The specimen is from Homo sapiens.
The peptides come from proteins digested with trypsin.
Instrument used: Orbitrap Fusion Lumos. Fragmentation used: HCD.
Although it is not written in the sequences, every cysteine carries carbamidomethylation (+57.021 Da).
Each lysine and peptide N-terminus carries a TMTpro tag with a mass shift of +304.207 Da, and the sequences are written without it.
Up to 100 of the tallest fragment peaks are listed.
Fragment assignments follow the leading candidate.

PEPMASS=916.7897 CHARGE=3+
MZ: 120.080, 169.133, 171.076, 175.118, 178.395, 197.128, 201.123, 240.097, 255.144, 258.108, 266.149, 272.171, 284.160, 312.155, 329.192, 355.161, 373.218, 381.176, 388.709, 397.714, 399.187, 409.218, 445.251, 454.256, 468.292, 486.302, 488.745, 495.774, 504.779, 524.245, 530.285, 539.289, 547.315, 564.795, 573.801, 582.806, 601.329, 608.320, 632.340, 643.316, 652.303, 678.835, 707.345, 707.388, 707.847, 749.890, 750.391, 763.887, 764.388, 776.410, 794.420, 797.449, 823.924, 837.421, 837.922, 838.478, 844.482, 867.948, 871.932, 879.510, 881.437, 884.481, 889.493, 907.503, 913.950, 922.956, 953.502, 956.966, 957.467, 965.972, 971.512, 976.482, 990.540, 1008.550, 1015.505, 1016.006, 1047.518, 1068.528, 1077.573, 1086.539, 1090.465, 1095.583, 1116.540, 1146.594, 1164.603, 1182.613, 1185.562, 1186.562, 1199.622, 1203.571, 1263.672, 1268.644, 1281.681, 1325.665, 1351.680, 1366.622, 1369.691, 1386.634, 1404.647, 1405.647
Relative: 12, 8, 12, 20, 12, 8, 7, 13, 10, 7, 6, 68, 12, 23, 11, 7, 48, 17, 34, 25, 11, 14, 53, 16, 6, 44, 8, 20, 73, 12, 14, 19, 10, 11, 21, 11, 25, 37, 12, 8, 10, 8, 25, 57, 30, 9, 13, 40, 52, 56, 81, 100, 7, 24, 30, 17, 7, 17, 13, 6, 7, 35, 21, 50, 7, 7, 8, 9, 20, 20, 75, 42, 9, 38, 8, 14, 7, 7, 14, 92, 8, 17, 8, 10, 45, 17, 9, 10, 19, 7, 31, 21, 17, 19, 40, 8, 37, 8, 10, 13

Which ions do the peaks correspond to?
175.118 -> y(1), 272.171 -> y(2), 373.218 -> y(3), 486.302 -> y(4), 601.329 -> y(5), 797.449 -> y(7), 884.481 -> y(8), 971.512 -> y(9), 1086.539 -> y(10), 1199.622 -> y(11), 1366.622 -> y(12), 608.320 -> b(3), 707.388 -> b(4), 794.420 -> b(5), 907.503 -> b(6), 1008.550 -> b(7), 1095.583 -> b(8), 1182.613 -> b(9), 1281.681 -> b(10), 255.144 -> y(2)-17, 468.292 -> y(4)-18, 953.502 -> y(9)-18, 1068.528 -> y(10)-18, 1268.644 -> y(12)-98, 1369.691 -> y(13)-98, 776.410 -> b(5)-18, 889.493 -> b(6)-18, 990.540 -> b(7)-18, 1077.573 -> b(8)-18, 1164.603 -> b(9)-18, 1263.672 -> b(10)-18, 879.510 -> a(6), 169.133 -> int(PV-28), 197.128 -> int(PV), 201.123 -> int(SL), 266.149 -> int(SPV-18), 284.160 -> int(SPV), 312.155 -> int(PVD), 399.187 -> int(SPVD)

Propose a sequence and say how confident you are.
SSEVSLTSSVTS(ph)LDSSPVDLTPR 99%

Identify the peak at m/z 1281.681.
Peak m/z 1281.681 -> b(10): the first 10 residues (SSEVSLTSSV), charge 1+.